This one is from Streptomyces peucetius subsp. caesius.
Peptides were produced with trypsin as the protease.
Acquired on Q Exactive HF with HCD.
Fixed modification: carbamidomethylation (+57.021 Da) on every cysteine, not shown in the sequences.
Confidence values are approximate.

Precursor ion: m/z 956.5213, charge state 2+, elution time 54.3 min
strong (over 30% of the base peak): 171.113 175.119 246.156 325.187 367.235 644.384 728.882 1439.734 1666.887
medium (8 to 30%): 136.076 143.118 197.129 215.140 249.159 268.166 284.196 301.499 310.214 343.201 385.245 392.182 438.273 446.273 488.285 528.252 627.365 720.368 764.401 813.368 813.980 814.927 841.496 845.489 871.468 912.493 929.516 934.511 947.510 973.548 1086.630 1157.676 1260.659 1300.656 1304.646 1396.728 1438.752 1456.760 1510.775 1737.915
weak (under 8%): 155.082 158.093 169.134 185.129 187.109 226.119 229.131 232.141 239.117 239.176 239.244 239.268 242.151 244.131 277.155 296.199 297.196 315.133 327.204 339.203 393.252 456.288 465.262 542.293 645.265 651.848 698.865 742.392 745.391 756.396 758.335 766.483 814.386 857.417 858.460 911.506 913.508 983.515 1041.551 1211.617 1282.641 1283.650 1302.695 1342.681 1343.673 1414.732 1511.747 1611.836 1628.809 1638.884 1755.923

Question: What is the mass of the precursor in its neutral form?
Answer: Take the m/z, subtract 1.00728, multiply what remains by 2, and you get 1911.028 Da.

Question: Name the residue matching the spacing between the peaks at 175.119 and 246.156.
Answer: Spacing 71.037 -> alanine (A), residue mass 71.037.

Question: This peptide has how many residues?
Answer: Peptide length = 18 residues.

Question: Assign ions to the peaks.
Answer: 143.12 [a2]; 155.08 [int(PG)]; 158.09 [y1-NH3]; 171.11 [b2]; 175.12 [y1]; 197.13 [int(IT-H2O)]; 215.14 [int(IT)]; 226.12 [int(APG)]; 229.13 [y2-NH3]; 246.16 [y2]; 284.20 [b3]; 367.24 [b4-H2O]; 385.25 [b4]; 438.27 [b5-H2O]; 456.29 [b5]; 488.29 [y4]; 627.37 [y5-NH3]; 644.38 [y5]; 651.85 [y11++]; 720.37 [y13-NH3++]; 728.88 [y13++]; 742.39 [y6-NH3]; 764.40 [y14++]; 814.93 [y15++]; 871.47 [y16++]; 911.51 [y8-H2O]; 912.49 [y8-NH3]; 929.52 [y8]; 947.51 [precursor-H2O++]; 983.52 [b10]; 1302.70 [y11]; 1342.68 [y12-NH3]; 1438.75 [y13-H2O]; 1439.73 [y13-NH3]; 1456.76 [y13]; 1510.78 [y14-NH3]; 1611.84 [y15-NH3]; 1638.88 [a16]; 1666.89 [b16]; 1737.92 [b17]

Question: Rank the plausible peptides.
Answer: AVITAPGPFEGLDRLEAR
Chance of being right: 99%

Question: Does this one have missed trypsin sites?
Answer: 1, located after R14.

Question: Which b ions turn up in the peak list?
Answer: b2, b3, b4, b5, b10, b16 and b17.

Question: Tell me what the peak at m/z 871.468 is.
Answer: That's y16++ at m/z 871.468, in other words the last 16 residues (ITAPGPFEGLDRLEAR), charge 2+.